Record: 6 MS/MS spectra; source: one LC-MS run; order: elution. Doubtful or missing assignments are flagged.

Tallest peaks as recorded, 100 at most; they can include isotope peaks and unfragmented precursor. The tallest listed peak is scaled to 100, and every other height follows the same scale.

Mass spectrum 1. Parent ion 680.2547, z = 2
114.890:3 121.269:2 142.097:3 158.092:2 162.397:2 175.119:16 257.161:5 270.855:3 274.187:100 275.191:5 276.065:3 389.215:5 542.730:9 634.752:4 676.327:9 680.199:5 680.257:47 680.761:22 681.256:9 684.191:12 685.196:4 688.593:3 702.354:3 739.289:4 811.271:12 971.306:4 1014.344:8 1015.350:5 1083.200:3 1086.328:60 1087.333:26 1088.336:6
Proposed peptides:
* C[+57.0215]DSSPDSAEDVR with a sodium ion in place of a proton (+21.982 Da); the site is not settled, 40%
Ion assignments: 274.187: y2, 1086.328: b10, 680.257: parent^2, 1087.333: b10 iso1, 680.761: parent^2 iso1, 175.119: y1, 684.191: b6, 542.730: y10^2, 681.256: parent^2 iso2, 676.327: y6, 1088.336: b10 iso2, 257.161: y2-NH3, 275.191: y2 iso1, 389.215: y3, 685.196: b6 iso1, 971.306: b9, 276.065: b2, 158.092: y1-NH3

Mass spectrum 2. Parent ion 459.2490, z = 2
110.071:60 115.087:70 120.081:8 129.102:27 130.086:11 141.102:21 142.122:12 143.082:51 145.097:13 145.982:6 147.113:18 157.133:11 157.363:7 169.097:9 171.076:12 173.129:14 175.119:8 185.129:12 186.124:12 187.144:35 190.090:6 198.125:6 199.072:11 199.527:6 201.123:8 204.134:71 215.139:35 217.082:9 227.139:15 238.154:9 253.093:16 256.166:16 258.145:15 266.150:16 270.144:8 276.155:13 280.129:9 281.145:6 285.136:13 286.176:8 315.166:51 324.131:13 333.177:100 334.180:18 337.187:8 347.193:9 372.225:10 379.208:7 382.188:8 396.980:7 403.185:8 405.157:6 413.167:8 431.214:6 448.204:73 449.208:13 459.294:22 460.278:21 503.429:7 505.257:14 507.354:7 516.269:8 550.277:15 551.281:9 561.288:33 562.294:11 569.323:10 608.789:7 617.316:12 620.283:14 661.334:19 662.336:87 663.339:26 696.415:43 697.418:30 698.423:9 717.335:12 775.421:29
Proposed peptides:
* AALTID[+57.0215]EK, 40%
* AALTIDE[+57.0215]K, 35%
Ion assignments (best match): 662.336: y5, 448.204: y3, 115.087: a2, 143.082: b2, 561.288: y4, 775.421: y6, 129.102: y1-H2O, 663.339: y5 iso1, 147.113: y1, 256.166: b3, 258.145: y2-H2O, 449.208: y3 iso1, 276.155: y2, 130.086: y1-NH3, 562.294: y4 iso1, 238.154: b3-H2O, 286.176: int(ALT), 379.208: y6-H2O^2, 281.145: y4^2

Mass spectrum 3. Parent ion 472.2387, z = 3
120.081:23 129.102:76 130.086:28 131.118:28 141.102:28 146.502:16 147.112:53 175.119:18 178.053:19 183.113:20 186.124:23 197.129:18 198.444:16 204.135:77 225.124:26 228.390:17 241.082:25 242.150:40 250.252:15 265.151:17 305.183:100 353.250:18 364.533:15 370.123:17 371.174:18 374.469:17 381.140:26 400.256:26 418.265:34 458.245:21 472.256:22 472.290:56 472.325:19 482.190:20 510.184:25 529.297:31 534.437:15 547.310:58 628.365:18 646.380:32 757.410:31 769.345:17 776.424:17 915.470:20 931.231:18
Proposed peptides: no confident match

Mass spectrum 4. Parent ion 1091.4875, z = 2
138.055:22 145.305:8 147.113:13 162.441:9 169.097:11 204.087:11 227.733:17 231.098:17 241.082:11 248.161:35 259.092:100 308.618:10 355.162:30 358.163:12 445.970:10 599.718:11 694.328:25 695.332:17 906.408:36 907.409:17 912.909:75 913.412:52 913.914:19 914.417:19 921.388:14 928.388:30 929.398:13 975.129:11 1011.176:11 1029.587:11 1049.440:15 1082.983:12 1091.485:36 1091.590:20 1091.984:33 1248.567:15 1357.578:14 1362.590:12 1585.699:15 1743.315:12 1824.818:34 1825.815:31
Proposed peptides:
* EEVPAADLSDQVPDTESETK with a sodium ion in place of a proton (+21.982 Da) (unlocalised), 40%
Ion assignments: 259.092: b2, 912.909: y17^2, 913.412: y17^2 iso1, 1091.485: parent^2, 906.408: y8, 248.161: y2, 1824.818: y17, 1091.984: parent^2 iso1, 1825.815: y17 iso1, 694.328: y6, 913.914: y17^2 iso2, 914.417: y17^2 iso3, 907.409: y8 iso1, 231.098: a2, 695.332: y6 iso1, 1248.567: y11, 1049.440: b10, 1585.699: y14, 147.113: y1, 358.163: b3, 1082.983: parent-NH3^2, 169.097: int(PA), 241.082: b2-H2O

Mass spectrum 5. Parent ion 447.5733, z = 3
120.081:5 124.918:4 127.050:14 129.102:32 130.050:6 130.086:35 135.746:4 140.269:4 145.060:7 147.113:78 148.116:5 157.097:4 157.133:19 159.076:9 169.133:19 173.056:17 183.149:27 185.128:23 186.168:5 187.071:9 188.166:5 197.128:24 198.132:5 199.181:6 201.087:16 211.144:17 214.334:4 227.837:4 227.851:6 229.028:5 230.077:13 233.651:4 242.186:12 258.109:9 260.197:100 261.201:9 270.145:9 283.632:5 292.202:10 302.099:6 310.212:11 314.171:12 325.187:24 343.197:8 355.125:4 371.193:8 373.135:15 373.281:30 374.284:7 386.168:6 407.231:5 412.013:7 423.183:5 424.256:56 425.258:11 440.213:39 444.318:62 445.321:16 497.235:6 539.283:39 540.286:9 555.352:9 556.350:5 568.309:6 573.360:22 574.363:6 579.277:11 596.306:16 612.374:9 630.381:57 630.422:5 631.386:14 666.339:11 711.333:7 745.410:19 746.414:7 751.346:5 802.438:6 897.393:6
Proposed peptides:
* VPINDGN[+0.9840]GEAILK, 95%
Matched intensity: 88%; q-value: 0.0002; Source protein: Complement C3 (C3, Q2UVX4); Residues: 290-302; Organism: Bos taurus
Ion assignments: 260.197: y2, 147.113: y1, 444.318: y4, 630.381: y6, 424.256: b4, 440.213: int(PIND), 539.283: b5, 130.086: y1-NH3, 129.102: y1-H2O, 373.281: y3, 183.149: int(PI-CO), 197.128: b2, 325.187: int(PIN), 185.128: int(AI), 573.360: y5, 745.410: y7, 157.133: int(AI-CO), 169.133: a2, 173.056: int(DG), 211.144: int(PI), 445.321: y4 iso1, 201.087: int(EA), 596.306: b6, 373.135: int(N[+0.9840]GEA), 631.386: y6 iso1, 230.077: int(ND), 242.186: y2-H2O, 314.171: int(EAI), 579.277: b6-NH3, 310.212: b3, 425.258: b4 iso1, 292.202: b3-H2O, 159.076: int(GE-CO), 258.109: int(GEA), 187.071: int(GE), 612.374: y6-H2O, 261.201: y2 iso1, 555.352: y5-H2O, 540.286: b5 iso1, 371.193: int(GEAI), 711.333: b7, 145.060: int(DG-CO), 746.414: y7 iso1, 374.284: y3 iso1, 802.438: y8, 302.099: int(N[+0.9840]GE), 574.363: y5 iso1, 497.235: int(PINDG), 897.393: b9, 568.309: a6, 556.350: y5-H2O iso1, 407.231: b4-NH3, 148.116: y1 iso1, 198.132: b2 iso1

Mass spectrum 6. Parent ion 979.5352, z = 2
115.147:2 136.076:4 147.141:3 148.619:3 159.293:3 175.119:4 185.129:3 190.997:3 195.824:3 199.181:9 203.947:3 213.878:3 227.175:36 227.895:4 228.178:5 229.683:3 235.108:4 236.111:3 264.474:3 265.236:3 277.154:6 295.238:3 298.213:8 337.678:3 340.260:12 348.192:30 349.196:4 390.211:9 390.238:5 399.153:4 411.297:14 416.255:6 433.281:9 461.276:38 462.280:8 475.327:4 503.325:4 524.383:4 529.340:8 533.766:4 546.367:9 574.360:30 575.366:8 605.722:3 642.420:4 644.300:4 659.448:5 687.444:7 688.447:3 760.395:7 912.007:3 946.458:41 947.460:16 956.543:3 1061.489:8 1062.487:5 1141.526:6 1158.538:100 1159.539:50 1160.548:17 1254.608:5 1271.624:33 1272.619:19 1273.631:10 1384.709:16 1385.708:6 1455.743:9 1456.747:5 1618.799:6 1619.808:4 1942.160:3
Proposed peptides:
* LLIYAILPDGEVVGD[+57.0215]SAR, 30%
Ion assignments: 1158.538: y11, 1159.539: y11 iso1, 946.458: y9, 461.276: int(LIYA), 227.175: b2, 1271.624: y12, 574.360: b5, 348.192: int(IYA), 1272.619: y12 iso1, 1160.548: y11 iso2, 1384.709: y13, 947.460: y9 iso1, 340.260: b3, 1273.631: y12 iso2, 199.181: a2, 1455.743: y14, 546.367: a5, 575.366: b5 iso1, 462.280: int(LIYA) iso1, 298.213: int(AIL), 1061.489: y10, 687.444: b6, 760.395: y7, 1385.708: y13 iso1, 277.154: int(IY), 1618.799: y15, 228.178: b2 iso1, 1062.487: y10 iso1, 390.238: int(LIY), 659.448: a6, 1456.747: y14 iso1, 136.076: immonium Y, 1619.808: y15 iso1, 503.325: b4, 235.108: int(YA), 644.300: y6-NH3, 349.196: int(IYA) iso1, 175.119: y1, 399.153: int(PDGE), 475.327: a4, 185.129: int(AI), 688.447: b6 iso1

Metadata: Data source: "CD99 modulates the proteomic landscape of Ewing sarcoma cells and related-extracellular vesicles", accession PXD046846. The biological source of the sample is Homo sapiens. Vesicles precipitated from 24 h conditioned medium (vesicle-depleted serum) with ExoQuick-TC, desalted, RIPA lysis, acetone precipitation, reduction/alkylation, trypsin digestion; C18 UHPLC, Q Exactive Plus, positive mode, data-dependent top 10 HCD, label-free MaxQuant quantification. Sample details: strain: TC-71; material: extracellular vesicles from cell culture medium; health: Ewing sarcoma; medium: IMDM with 10% vesicle-depleted fetal bovine serum; time: 24 h conditioning; extract: RIPA lysate, tryptic digest. Digest: trypsin.